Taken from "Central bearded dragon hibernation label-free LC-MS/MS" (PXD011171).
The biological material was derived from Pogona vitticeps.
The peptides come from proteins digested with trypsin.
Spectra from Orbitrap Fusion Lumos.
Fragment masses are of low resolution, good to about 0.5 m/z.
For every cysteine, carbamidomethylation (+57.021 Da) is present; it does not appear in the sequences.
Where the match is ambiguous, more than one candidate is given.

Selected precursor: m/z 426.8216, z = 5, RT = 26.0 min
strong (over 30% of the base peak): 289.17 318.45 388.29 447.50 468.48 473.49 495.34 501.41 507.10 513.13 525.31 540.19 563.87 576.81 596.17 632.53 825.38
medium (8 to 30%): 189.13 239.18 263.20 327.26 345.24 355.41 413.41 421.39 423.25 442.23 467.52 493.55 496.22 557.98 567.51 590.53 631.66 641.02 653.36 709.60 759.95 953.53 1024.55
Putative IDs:
#1 KSEPAVTHQKAQGDQHVNR (almost certain)
Modifications: none
Formula: C88H144N32O30
Calculated monoisotopic mass: 2129.0726 Da
Mass error: -0.5 ppm
Explained intensity: 60%
Protein match: Sorbin and SH3 domain-containing protein 2 isoform X1 (SORBS2, A0ABM5GIG9)
Residues: 770-788
Protein's organism: Pogona vitticeps
Observed mass: 2129.072 Da
Stretches of unproven order: K1-E3, G13-D14, N18-R19
What each peak is:
263.20 y4(2+)
289.17 y2
345.24 b3
388.29 y3
413.41 y7(2+)
423.25 parent-18(5+)
442.23 b4
473.49 y12(3+)
493.55 b14(3+)
507.10 y13(3+)
513.13 y9(2+) or b5
525.31 y4
540.19 y14(3+)
563.87 y15(3+)
576.81 y10(2+)
596.17 y16(3+)
641.02 y11(2+)
653.36 y5
709.60 y12(2+)
759.95 y13(2+)
825.38 y7
953.53 y8
1024.55 y9